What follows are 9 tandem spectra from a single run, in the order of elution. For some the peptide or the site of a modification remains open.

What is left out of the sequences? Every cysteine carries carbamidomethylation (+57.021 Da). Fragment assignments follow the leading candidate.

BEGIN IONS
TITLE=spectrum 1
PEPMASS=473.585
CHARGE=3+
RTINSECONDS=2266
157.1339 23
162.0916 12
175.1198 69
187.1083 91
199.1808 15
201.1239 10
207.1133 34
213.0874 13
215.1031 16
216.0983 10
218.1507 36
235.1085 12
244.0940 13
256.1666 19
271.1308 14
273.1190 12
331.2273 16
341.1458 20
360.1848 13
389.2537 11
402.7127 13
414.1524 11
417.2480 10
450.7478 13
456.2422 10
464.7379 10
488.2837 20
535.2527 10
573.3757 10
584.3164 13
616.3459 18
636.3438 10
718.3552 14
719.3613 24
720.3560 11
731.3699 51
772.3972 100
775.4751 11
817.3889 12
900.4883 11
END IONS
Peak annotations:
175.1198 y1 +R
389.2537 y3 +TI
772.3972 y7
900.4883 y8 +K
450.7478 y8++
636.3438 y12++
235.1085 b2 +FS
584.3164 y11-NH3++
207.1133 a2
273.1190 SQG internal
Sequences that fit:
* FSQGVKPGNN[Deamidated]TIR | favoured
* FSQGVKPGN[Deamidated]NTIR | outside chance
Same sequence; the site is what is uncertain.

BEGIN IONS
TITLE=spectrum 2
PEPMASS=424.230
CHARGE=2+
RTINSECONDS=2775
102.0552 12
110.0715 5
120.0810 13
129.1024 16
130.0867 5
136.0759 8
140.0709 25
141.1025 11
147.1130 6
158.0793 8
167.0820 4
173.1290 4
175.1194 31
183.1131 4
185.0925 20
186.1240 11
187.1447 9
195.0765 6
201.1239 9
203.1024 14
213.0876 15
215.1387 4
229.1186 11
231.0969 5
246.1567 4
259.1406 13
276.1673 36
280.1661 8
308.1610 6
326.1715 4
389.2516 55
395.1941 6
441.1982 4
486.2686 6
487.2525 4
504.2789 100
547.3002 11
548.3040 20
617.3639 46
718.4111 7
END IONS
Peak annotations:
175.1194 y1 +R
276.1673 y2 +T
389.2516 y3 +I
504.2789 y4 +D
617.3639 y5 +L
718.4111 y6 +T
231.0969 b2 +ET
259.1406 y2-NH3
486.2686 y4-H2O
487.2525 y4-NH3
213.0876 b2-H2O
326.1715 b3-H2O
441.1982 b4-H2O
102.0552 a1
203.1024 a2
187.1447 TL-CO internal
201.1239 LD-CO internal
215.1387 TL internal
229.1186 LD internal
Sequences that fit:
* ETLDITR | probable

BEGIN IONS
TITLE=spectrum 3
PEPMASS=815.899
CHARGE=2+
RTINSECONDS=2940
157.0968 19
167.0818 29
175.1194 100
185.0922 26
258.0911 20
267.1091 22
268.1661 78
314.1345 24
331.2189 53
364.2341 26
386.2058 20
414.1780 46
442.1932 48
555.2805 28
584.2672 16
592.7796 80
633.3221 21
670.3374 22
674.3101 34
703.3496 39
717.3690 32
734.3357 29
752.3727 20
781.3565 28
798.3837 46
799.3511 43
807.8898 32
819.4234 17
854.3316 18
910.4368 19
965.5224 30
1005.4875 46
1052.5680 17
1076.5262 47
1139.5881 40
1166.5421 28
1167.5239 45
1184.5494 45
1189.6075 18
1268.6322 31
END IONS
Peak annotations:
633.3221 y5
819.4234 y7 +SV
1005.4875 y9 +GE
1076.5262 y10 +A
1189.6075 y11 +L
185.0922 b2 +[Acetyl]-AA
314.1345 b3 +E
442.1932 b4 +Q
555.2805 b5 +L
386.2058 y3-NH3
167.0818 b2-H2O
157.0968 a2
Sequences that fit:
* [Acetyl]-AAEQLAGESVTEQQK | probable

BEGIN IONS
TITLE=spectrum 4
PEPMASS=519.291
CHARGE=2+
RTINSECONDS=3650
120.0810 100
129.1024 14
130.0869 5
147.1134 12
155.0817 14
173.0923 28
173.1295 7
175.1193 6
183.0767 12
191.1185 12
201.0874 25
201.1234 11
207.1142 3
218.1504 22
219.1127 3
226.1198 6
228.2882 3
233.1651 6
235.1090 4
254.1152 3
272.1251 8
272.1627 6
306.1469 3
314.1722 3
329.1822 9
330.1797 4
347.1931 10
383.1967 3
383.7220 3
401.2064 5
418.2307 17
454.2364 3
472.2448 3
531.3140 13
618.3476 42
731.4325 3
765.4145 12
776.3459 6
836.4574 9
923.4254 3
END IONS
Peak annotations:
147.1134 y1 +K
618.3476 y5
731.4325 y6 +L
306.1469 b3 +TGF
129.1024 y1-H2O
130.0869 y1-NH3
120.0810 F immonium
Sequences that fit:
* TGFLDLDKK picked at isotope +1 | uncertain

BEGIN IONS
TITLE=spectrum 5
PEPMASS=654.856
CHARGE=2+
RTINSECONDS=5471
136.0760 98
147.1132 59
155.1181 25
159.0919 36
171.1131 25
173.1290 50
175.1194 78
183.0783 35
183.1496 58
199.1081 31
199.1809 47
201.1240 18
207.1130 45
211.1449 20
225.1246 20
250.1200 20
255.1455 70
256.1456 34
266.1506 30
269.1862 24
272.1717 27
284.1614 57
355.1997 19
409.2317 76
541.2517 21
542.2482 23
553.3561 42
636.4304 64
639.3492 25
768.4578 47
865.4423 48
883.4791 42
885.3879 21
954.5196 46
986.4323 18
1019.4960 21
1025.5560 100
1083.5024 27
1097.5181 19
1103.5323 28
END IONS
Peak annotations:
175.1194 y1 +R
409.2317 y3 +PH
768.4578 y6 +IFV
883.4791 y7 +D
954.5196 y8 +A
1025.5560 y9 +A
284.1614 b2 +[Acetyl]-LQ
355.1997 b3 +A
266.1506 b2-H2O
Sequences that fit:
* [Acetyl]-LQAADIFVPHR | favoured

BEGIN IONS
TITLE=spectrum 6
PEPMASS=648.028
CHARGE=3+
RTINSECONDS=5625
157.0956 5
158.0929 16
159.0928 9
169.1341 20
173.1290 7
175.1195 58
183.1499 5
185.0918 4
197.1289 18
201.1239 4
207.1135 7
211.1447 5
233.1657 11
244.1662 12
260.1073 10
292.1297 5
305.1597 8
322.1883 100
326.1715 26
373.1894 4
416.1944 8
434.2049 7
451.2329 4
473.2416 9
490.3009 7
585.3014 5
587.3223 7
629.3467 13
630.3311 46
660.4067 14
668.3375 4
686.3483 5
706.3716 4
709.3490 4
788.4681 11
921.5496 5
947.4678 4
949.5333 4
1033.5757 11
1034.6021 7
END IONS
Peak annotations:
175.1195 y1 +R
490.3009 y4 +TTI
660.4067 y6 +GI
788.4681 y7 +Q
185.0918 b2 +SP
158.0929 y1-NH3
322.1883 y6-NH3++
157.0956 a2
169.1341 PV-CO internal
173.1290 SL-CO internal
197.1289 PV internal
201.1239 SL internal
Sequences that fit:
* SPVFSHLNASLQGITTIR picked at isotope +1 | favoured

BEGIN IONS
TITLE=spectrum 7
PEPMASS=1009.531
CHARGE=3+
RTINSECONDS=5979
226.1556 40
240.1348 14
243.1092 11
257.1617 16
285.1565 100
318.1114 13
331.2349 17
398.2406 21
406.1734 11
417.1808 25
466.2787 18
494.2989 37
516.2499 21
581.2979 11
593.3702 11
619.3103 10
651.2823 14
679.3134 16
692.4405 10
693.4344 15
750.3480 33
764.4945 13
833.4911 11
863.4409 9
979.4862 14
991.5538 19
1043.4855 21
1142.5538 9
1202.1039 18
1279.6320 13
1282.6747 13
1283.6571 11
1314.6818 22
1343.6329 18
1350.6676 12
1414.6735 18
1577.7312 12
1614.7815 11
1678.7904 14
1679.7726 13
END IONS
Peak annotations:
466.2787 y3 +KYR
1043.4855 y8
1142.5538 y9 +V
1343.6329 y11 +NS
1414.6735 y12 +A
1577.7312 y13 +Y
1678.7904 y14 +T
1202.1039 y22++
1314.6818 y24++ +PK
285.1565 b3 +GNL
398.2406 b4 +I
679.3134 y5-NH3
979.4862 y8-CH4SO
1279.6320 y11-CH4SO
1350.6676 y12-CH4SO
1614.7815 y14-CH4SO
1282.6747 y24-CH4SO++
257.1617 a3
226.1556 PK internal
Sequences that fit:
* GNLIPKPASLVASVTYANSVSM[Oxidation]LDDKYR picked at isotope +1 | probable

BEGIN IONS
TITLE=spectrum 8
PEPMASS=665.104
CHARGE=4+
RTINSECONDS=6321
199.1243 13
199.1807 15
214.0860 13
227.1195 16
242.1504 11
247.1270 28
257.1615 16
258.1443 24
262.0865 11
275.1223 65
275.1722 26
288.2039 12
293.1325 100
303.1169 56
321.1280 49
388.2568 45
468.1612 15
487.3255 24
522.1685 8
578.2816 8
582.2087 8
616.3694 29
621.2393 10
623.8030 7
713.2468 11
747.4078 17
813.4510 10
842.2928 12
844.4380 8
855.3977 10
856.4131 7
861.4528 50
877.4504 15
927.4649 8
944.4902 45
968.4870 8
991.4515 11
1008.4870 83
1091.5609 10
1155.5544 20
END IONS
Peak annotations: nothing assigned
Sequences that fit: not identified

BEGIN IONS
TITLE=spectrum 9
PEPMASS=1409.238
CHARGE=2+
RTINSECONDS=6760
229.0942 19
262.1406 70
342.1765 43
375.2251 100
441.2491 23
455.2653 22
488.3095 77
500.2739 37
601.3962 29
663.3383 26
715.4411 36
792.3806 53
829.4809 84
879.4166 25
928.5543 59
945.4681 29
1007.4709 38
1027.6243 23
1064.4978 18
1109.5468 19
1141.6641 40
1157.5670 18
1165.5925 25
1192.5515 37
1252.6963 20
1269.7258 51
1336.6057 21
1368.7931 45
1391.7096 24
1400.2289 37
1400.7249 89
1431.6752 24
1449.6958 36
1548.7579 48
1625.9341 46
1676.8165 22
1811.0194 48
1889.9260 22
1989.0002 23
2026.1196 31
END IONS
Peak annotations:
262.1406 y2 +DK
375.2251 y3 +I
488.3095 y4 +I
601.3962 y5 +L
715.4411 y6 +N
829.4809 y7 +N
928.5543 y8 +V
1027.6243 y9 +V
1141.6641 y10 +N
1269.7258 y11 +Q
1368.7931 y12 +V
1625.9341 y15 +GSI
1811.0194 y17 +GQ
2026.1196 y19 +SQ
500.2739 b4
663.3383 b5 +Y
792.3806 b6 +E
879.4166 b7 +S
1007.4709 b8 +Q
1064.4978 b9 +G
1192.5515 b10 +Q
1336.6057 b12 +GS
1449.6958 b13 +I
1548.7579 b14 +V
1676.8165 b15 +Q
1889.9260 b17 +NV
945.4681 b17++
1989.0002 b18 +V
1165.5925 b21++ +NNL
1252.6963 y11-NH3
1431.6752 b13-H2O
1400.2289 parent-H2O++
1400.7249 parent-NH3++
229.0942 NN internal
342.1765 VQN internal
441.2491 VQNV internal
455.2653 IVQN internal
Sequences that fit:
* [Acetyl]-KSLEYESQGQGSIVQNVVNNLIIDK | uncertain

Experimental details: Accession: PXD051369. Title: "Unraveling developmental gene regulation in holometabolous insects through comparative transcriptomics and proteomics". The sample was obtained from Bombyx mori. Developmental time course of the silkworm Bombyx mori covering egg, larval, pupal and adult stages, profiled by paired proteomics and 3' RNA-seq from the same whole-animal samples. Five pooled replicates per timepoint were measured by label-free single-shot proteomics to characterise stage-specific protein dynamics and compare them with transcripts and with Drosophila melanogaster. The sample: material: whole animal; time: pupa, day 3 post-pupation; stage: pupa. Cleavage enzyme: trypsin. Instrument = Orbitrap Exploris 480; fragmentation = HCD.